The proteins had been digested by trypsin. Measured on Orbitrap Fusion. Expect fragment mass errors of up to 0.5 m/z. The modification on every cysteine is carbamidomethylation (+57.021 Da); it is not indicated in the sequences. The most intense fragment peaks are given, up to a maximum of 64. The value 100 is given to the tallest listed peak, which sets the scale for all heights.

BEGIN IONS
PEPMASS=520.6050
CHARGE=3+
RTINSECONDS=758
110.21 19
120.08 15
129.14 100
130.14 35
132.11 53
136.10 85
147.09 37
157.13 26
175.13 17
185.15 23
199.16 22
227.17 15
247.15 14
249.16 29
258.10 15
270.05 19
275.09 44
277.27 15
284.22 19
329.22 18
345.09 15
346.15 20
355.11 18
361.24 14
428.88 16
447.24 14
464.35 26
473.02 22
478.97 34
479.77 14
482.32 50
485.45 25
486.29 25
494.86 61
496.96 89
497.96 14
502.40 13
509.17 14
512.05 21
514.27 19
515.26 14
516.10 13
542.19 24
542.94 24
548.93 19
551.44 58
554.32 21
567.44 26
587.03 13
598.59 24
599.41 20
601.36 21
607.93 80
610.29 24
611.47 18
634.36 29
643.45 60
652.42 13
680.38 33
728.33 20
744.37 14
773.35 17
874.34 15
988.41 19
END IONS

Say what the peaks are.
147.09 [y1 +K], 284.22 [y2 +H], 482.32 [y4 +PT], 610.29 [y5 +K], 773.35 [y6 +Y], 874.34 [y7 +T], 988.41 [y8 +N], 494.86 [y8(2+)], 551.44 [y9(2+) +L], 607.93 [y10(2+) +L], 643.45 [y11(2+) +A], 275.09 [b2 +NC], 346.15 [b3 +A], 129.14 [y1-18], 464.35 [y4-18], 258.10 [b2-17], 554.32 [b5-18], 247.15 [a2], 110.21 [immonium H], 136.10 [immonium Y]

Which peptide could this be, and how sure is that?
{"NCALLNTYKPTHK": "very high"}